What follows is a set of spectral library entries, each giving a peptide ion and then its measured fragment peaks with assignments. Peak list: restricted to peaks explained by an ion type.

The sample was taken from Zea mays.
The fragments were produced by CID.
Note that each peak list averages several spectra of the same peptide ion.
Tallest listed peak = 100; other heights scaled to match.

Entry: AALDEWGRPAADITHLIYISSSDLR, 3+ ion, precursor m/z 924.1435
```text
moz 288.197; RelativeIntensity 60; ann y2
moz 577.286; RelativeIntensity 22; ann y5
moz 578.282; RelativeIntensity 4; ann y5 13C
moz 652.346; RelativeIntensity 30; ann y11 2+
moz 664.316; RelativeIntensity 61; ann y6
moz 686.304; RelativeIntensity 6; ann b6
moz 702.870; RelativeIntensity 12; ann y12 2+
moz 725.847; RelativeIntensity 5; ann b14-NH3 2+
moz 734.354; RelativeIntensity 11; ann b14 2+
moz 759.411; RelativeIntensity 30; ann y13 2+
moz 777.398; RelativeIntensity 55; ann y7
moz 793.878; RelativeIntensity 16; ann b15-H2O 2+
moz 802.885; RelativeIntensity 55; ann b15 2+
moz 816.929; RelativeIntensity 8; ann y14 2+
moz 859.425; RelativeIntensity 87; ann b16 2+
moz 899.433; RelativeIntensity 7; ann b8
moz 915.966; RelativeIntensity 78; ann b17 2+
moz 918.123; RelativeIntensity 14; ann precursor-H2O 3+
moz 940.459; RelativeIntensity 100; ann y8
moz 997.495; RelativeIntensity 24; ann b18 2+
moz 1053.540; RelativeIntensity 65; ann y9
moz 1097.550; RelativeIntensity 10; ann b20 2+
moz 1098.048; RelativeIntensity 17; ann b20 2+ 13C
moz 1136.077; RelativeIntensity 4; ann y20 2+
moz 1136.583; RelativeIntensity 7; ann y20 2+ 13C
moz 1166.625; RelativeIntensity 23; ann y10
moz 1242.098; RelativeIntensity 31; ann b23 2+
moz 1253.587; RelativeIntensity 8; ann b12
moz 1303.687; RelativeIntensity 8; ann y11
moz 1404.718; RelativeIntensity 6; ann y12
moz 1467.705; RelativeIntensity 8; ann b14
```
Certainty: secure